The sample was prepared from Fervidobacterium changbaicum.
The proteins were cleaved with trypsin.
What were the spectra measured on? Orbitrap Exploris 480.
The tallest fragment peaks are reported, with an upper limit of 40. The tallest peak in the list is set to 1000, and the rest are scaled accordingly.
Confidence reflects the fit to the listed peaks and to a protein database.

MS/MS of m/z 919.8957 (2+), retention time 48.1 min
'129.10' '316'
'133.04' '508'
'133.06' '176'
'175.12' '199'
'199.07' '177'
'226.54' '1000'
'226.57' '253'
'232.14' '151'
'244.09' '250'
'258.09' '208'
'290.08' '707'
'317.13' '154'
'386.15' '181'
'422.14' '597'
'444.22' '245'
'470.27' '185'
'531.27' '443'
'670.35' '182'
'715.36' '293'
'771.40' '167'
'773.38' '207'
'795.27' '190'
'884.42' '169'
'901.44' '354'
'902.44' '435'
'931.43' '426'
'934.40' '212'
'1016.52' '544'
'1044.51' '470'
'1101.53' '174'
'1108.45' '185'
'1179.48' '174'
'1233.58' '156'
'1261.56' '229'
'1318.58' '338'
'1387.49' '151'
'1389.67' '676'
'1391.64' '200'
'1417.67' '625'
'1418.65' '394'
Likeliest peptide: VRVDEATC[Carbamidomethyl]IGC[Carbamidomethyl]GVC[Carbamidomethyl]EN
How sure: secure
Other contenders: none in contention
Modified residues: carbamidomethylation on C8, carbamidomethylation on C11 and carbamidomethylation on C14
Chemical formula: C71H119N23O28S3
Monoisotopic mass: 1837.7757 Da
Error: +0.6 ppm
Share of listed intensity explained: 46%
Backbone bonds with an ion: 10 of 15
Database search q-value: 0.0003
Protein match: Ferredoxin (CBS1_07995, A0ABX5QT23)
Measured neutral mass: 1837.777 Da
Residues the ladder does not order: V1-D4, E5-A6, C14-E15
Peak identities: y1 (133.06), y3 (422.14), y7 (795.27), b4 (470.27), b6 (670.35), b7 (771.40), b8 (931.43), b9 (1044.51), b10 (1101.53), b11 (1261.56), b12 (1318.58), b13 (1417.67), y2-H2O (244.09), a9 (1016.52), a13 (1389.67), int C[Carbamidomethyl]GV (317.13), immonium C(cam) (133.04)